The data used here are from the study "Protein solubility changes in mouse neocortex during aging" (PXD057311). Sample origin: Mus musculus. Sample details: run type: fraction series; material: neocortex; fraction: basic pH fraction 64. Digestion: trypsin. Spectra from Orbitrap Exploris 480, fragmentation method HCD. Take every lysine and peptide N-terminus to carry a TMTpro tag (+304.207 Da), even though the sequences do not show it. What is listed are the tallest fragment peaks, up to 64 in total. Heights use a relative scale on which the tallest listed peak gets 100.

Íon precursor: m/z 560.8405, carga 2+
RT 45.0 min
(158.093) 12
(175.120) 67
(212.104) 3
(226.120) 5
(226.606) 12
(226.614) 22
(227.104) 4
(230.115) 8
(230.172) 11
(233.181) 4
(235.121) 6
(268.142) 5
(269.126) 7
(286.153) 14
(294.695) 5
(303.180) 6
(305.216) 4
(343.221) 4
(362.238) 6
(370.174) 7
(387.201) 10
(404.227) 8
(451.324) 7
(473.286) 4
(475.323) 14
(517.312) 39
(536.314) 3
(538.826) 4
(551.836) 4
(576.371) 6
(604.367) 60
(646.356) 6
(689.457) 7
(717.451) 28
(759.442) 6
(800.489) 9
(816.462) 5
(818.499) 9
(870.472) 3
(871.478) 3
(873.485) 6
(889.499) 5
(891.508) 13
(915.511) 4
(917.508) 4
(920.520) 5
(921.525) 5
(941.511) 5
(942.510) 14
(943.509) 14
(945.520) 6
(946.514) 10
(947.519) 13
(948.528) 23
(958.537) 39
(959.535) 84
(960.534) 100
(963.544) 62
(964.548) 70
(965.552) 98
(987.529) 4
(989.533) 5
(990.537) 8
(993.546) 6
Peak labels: 175.12 y1 +R | 303.18 y2 +Q | 404.23 y3 +T | 517.31 y4 +L | 646.36 y5 +E | 759.44 y6 +L | 362.24 b1 +G | 475.32 b2 +L | 604.37 b3 +E | 717.45 b4 +L | 818.50 b5 +T | 158.09 y1-NH3 | 286.15 y2-NH3 | 387.20 y3-NH3 | 800.49 b5-H2O | 576.37 a3 | 689.46 a4 | 551.84 parent-H2O^2 | 305.22 cleaved tag
Assignment: GLELTQR, 99%
Mods: only the fixed ones | Molecular formula: C42[13C]7H86N12[15N]2O15 | Calculated monoisotopic mass: 1119.6573 Da | Intensity explained: 30% | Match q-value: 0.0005 | Source protein: Formin-like protein 1 (Fmnl1, Q9JL26) | Residues: 920-926